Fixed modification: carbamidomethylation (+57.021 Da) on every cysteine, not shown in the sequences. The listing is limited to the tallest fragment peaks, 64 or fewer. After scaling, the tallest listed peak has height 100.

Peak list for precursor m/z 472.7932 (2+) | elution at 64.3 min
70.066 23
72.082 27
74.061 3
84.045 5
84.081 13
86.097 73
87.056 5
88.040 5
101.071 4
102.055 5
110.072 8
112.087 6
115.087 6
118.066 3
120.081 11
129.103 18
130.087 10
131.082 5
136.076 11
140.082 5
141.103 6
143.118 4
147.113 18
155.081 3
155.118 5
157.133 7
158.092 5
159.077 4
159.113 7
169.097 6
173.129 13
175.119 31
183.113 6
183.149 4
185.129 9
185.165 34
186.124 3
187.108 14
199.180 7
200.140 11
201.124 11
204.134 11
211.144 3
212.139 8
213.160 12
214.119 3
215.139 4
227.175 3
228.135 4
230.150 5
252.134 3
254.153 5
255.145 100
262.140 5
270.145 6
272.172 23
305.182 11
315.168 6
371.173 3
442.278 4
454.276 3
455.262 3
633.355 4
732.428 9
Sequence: LVVNTITGK (prob. 99%)
Mods: none; Elemental formula: C42H77N11O13; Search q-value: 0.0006; Protein match: DUF3456 domain-containing protein (CELE_F01F1.15, Q95QN1); Protein positions: 93-101; Residues the ladder does not order: L1-V2, N4-I6
Marked peaks:
mz,ion
72.082,imm. V
74.061,imm. T
84.081,imm. K-17
86.097,imm. L/I
87.056,imm. N
129.103,y1-18
130.087,y1-17
147.113,y1
185.165,a2
186.124,y2-18
187.108,y2-17
201.124,y4-17^2
204.134,y2
213.160,b2
305.182,y3
315.168,int VNT
633.355,y6
732.428,y7

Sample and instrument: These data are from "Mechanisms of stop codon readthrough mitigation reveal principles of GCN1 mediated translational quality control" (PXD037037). Species listed for the study: Caenorhabditis elegans and Homo sapiens. Proteolysis: trypsin. Recorded with HCD fragmentation (instrument: Q Exactive HF).